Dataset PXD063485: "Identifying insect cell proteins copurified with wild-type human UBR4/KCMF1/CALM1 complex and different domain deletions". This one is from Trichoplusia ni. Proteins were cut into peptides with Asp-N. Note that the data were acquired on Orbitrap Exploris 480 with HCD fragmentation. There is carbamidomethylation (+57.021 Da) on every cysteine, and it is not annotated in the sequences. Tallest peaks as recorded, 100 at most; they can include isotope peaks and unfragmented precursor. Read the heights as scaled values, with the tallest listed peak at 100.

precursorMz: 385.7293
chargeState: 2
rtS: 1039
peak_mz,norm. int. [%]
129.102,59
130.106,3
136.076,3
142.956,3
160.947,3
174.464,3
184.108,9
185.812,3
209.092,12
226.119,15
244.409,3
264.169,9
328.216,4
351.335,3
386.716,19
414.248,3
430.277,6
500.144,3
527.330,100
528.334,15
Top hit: DKPARAL
Confidence in the match: 0.99
Chemical formula: C33H59N11O10; Precursor mass error: -0.8 ppm; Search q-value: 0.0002; Protein: Eukaryotic translation initiation factor 3 subunit A (LOC113502878, A0A7E5WI27); Residues the ladder does not order: A4-L7
Peak identities: b(2)-H2O = 226.119, y(5)²⁺ = 264.169, y(6)²⁺ = 328.216, y(4) = 430.277, y(5) = 527.330, y(5) isotope = 528.334